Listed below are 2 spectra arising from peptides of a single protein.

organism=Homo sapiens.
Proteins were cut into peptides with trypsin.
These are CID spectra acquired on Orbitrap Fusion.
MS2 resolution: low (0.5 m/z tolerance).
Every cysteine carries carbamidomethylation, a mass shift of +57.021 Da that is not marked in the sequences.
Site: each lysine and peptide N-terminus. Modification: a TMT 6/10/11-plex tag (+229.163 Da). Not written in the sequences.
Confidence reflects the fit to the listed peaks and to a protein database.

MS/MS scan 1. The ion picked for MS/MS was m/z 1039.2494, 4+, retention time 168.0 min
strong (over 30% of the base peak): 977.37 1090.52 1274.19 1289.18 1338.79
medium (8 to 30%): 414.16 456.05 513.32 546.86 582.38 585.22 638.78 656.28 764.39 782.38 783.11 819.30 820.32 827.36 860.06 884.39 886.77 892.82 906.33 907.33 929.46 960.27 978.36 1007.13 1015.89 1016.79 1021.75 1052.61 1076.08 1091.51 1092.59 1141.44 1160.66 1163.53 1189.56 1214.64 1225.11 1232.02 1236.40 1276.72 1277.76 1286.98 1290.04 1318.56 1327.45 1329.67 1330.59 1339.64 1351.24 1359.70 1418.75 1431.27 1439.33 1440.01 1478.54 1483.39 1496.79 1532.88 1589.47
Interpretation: VLAPATFYAICQQDSCHQEQVCEVIASYAHLCR (99%)
Fragment ions:
414.16	a2
513.32	b3
582.38	a4 or b9²⁺
585.22	y4
656.28	y5
764.39	b6-H2O
782.38	b6
819.30	y6
820.32	y6 13C
906.33	y7
907.33	y7 13C
929.46	b7
960.27	y23³⁺ or y8-NH3
977.37	y8
978.36	y8 13C
1090.52	y9
1091.51	y9 13C
1160.66	b18²⁺
1163.53	b9
1189.56	y10
1225.11	b19²⁺
1274.19	b31³⁺
1276.72	b10
1277.76	b10 13C
1289.18	b20²⁺
1318.56	y11
1329.67	b21-H2O²⁺
1338.79	b21²⁺
1359.70	y22²⁺
1418.75	b22²⁺ or b11-H2O
1440.01	y23²⁺
1478.54	y12
1483.39	b23²⁺
1532.88	b24²⁺
1589.47	b25²⁺

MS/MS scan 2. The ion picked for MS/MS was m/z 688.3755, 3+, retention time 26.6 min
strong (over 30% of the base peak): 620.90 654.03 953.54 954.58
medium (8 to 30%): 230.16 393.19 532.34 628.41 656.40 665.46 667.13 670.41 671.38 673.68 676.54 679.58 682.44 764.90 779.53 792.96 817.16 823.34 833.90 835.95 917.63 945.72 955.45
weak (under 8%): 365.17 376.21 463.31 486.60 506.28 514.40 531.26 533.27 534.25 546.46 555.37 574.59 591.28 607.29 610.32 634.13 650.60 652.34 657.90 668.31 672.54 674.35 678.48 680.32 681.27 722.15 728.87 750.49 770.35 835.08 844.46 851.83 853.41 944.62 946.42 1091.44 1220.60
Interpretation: YLTSEMHGARPGASK (99%)
Fragment ions:
376.21	y1
393.19	b1
463.31	y2
506.28	b2
534.25	y3
555.37	y9²⁺
591.28	y4
607.29	b3
610.32	b9²⁺
620.90	y10²⁺
670.41	y5-H2O
676.54	y11-H2O²⁺ or b4-H2O
679.58	b10-H2O²⁺
682.44	parent-H2O³⁺
728.87	y12²⁺
779.53	y13²⁺
823.34	b5
954.58	b6
955.45	b6 13C
1091.44	b7

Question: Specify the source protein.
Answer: von Willebrand factor (VWF, P04275).